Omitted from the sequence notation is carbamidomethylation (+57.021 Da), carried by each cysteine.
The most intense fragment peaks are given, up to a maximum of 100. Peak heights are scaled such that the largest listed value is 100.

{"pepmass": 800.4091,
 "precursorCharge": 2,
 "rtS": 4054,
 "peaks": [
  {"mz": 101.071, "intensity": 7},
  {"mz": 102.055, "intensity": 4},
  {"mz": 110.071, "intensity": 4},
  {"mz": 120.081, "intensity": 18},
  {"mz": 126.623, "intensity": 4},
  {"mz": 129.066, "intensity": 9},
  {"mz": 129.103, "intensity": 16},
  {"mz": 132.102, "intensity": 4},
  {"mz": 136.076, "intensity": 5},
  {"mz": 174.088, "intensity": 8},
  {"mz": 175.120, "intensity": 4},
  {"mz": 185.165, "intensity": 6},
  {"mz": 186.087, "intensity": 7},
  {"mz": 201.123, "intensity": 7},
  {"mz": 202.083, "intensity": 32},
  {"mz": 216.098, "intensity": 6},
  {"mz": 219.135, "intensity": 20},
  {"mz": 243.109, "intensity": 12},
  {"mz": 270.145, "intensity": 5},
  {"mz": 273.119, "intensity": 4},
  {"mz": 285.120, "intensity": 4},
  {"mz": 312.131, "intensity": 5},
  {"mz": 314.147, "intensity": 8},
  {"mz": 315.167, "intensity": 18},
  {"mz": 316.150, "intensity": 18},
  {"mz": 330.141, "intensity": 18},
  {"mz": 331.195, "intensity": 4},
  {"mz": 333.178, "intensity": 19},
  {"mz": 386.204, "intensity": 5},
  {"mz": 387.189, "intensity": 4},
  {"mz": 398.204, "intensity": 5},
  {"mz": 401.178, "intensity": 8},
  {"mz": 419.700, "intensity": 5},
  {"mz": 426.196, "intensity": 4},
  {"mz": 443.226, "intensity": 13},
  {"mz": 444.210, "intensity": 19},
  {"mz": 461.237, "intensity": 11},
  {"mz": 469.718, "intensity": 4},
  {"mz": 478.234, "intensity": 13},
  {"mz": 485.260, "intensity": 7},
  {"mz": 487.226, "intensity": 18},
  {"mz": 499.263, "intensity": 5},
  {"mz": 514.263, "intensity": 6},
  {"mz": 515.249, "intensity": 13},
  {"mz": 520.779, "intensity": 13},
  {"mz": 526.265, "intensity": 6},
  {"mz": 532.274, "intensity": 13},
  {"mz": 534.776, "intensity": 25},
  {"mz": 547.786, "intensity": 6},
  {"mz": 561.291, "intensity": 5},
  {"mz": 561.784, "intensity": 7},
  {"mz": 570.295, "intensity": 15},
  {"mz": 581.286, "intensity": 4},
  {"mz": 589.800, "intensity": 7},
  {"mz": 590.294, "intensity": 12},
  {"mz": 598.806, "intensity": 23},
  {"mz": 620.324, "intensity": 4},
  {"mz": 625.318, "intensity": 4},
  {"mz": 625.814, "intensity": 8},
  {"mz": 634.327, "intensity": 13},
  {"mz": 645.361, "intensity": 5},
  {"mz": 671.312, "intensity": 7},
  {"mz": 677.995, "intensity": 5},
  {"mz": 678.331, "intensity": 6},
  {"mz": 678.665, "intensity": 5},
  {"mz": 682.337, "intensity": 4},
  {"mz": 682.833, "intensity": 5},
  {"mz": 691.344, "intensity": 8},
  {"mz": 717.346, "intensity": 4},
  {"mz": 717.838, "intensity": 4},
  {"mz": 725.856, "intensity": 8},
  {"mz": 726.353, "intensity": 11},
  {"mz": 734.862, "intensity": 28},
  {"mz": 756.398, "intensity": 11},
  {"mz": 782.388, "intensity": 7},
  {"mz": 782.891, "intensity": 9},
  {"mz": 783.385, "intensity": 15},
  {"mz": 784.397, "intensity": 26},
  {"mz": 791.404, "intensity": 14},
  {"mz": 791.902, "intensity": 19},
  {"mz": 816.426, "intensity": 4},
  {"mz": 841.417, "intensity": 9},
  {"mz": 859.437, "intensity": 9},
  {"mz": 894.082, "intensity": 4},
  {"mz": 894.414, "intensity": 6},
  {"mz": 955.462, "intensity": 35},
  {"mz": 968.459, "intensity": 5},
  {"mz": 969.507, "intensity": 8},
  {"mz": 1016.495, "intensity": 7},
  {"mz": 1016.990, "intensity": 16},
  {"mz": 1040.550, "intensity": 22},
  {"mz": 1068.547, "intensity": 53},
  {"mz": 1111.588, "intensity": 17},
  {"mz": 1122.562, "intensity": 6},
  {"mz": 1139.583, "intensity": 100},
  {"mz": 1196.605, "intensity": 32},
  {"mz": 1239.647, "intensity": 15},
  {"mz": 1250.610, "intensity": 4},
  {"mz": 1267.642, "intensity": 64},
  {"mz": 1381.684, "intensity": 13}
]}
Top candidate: TNDRPSIGNLAGANSL
Chance of being right: 99%
Mods: none | Theoretical neutral mass: 1598.8012 Da | Error: +1.5 ppm | Precursor neutral mass: 1598.804 Da | Termini: one end was not made by the enzyme
Fragment matches:
101.07 → internal AG-CO
129.07 → internal AG
132.10 → y1
174.09 → internal NS-CO
186.09 → internal AN
201.12 → y2-H2O
202.08 → internal NS
216.10 → b2
219.14 → y2
243.11 → internal GAN
273.12 → internal ANS
314.15 → internal AGAN
315.17 → y3-H2O
316.15 → y3-NH3
330.14 → internal GANS
333.18 → y3
386.20 → y4-H2O
387.19 → y4-NH3
443.23 → y5-H2O
444.21 → y5-NH3
461.24 → y5
469.72 → b9-NH3++
478.23 → b9++
487.23 → b4
514.26 → y6-H2O
515.25 → y6-NH3
526.27 → b10-NH3++
532.27 → y6
534.78 → b10++
561.29 → b11-H2O++
561.78 → b11-NH3++
570.30 → b11++
589.80 → b12-H2O++
590.29 → b12-NH3++
598.81 → b12++
625.32 → b13-H2O++
625.81 → b13-NH3++
634.33 → b13++
645.36 → y7
671.31 → b6
682.34 → b14-H2O++
682.83 → b14-NH3++
691.34 → b14++
725.86 → b15-H2O++
726.35 → b15-NH3++
734.86 → b15++
756.40 → a7
784.40 → b7
791.40 → parent-H2O++
791.90 → parent-NH3++
816.43 → y9
841.42 → b8
955.46 → b9
1040.55 → a10
1068.55 → b10
1111.59 → a11
1122.56 → b11-NH3
1139.58 → b11
1196.61 → b12
1239.65 → a13
1250.61 → b13-NH3
1267.64 → b13
1381.68 → b14

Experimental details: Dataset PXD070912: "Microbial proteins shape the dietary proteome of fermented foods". Sample details: material: tempeh; extract: SDS lysate, S-Trap tryptic peptides. Proteins were subjected to digestion with trypsin. Instrument: Orbitrap Exploris 480; fragmentation: HCD.